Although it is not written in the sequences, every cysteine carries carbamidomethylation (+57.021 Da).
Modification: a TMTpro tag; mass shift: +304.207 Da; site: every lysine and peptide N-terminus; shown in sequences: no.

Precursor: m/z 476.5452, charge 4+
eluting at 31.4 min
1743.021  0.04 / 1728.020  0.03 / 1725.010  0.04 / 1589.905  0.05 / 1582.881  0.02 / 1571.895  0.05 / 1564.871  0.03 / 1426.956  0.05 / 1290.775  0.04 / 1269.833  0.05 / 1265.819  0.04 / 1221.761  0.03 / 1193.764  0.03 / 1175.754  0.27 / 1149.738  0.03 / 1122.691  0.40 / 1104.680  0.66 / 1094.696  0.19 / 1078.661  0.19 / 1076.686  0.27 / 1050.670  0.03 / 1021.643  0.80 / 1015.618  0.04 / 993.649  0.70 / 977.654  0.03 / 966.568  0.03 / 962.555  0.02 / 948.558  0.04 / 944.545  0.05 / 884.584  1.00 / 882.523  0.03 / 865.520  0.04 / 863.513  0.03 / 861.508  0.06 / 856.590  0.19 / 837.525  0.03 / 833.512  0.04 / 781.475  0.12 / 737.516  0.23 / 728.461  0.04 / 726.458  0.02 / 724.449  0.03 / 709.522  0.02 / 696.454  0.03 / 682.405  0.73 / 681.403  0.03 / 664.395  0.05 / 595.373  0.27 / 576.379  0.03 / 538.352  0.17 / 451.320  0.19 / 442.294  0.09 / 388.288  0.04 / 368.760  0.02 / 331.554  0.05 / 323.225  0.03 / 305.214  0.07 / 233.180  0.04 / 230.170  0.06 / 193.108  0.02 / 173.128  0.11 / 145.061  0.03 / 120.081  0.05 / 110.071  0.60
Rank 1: KFHTVSGSK
Posterior probability: 99%
Formula: C68[13C]21H146N16[15N]6O22
Monoisotopic mass: 1902.1509 Da
Error: +0.4 ppm
Backbone bonds with an ion: 8 of 8
Neutral mass: 1902.152 Da
Order not shown by the fragments: none
Peak identities: 451.320 = y1, 538.352 = y2, 595.373 = y3, 682.405 = y4, 781.475 = y5, 882.523 = y6, 737.516 = b1, 884.584 = b2, 1021.643 = b3, 1122.691 = b4, 1221.761 = b5, 664.395 = y4-H2O, 1104.680 = b4-H2O, 1290.775 = b6-H2O, 709.522 = a1, 856.590 = a2, 993.649 = a3, 1094.696 = a4, 1193.764 = a5, 145.061 = internal SG, 110.071 = Imm-H, 120.081 = Imm-F, 305.214 = whole tag

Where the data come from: Sample organism: Rattus norvegicus. Sample details: material: hippocampus; time: aged (70 weeks old at start); tmt mix: ethanol gavage and water gavage rats; fraction: 21. Enzyme: trypsin. The instrument was Q Exactive HF.